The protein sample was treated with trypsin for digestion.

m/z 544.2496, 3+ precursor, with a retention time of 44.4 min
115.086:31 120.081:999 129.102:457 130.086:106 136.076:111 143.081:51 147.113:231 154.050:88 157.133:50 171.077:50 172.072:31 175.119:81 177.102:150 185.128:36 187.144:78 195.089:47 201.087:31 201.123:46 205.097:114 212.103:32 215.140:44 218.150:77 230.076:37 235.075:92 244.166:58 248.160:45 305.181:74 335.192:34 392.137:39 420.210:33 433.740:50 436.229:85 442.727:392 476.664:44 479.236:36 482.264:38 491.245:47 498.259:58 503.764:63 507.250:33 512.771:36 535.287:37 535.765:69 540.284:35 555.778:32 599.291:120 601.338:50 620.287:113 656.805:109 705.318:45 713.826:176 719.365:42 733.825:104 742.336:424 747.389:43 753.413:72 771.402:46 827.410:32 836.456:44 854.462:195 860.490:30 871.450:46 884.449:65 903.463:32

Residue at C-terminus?
The residue is lysine (K).

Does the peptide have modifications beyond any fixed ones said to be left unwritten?
None.

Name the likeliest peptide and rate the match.
1. FGNDSDEYREISAK, 99%

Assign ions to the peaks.
immonium F 120.081, y1-H2O 129.102, y13^2 742.336, y1 147.113, y12^2 713.826, a2 177.102, y10^2 599.291, b2 205.097, immonium Y 136.076, y11^2 656.805, y1-NH3 130.086, y2 218.150, y3 305.181, y8^2 498.259, y7^2 433.740, y2-NH3 201.123, y12-NH3^2 705.318, internal-ND 230.076, y9^2 555.778, internal-GN 172.072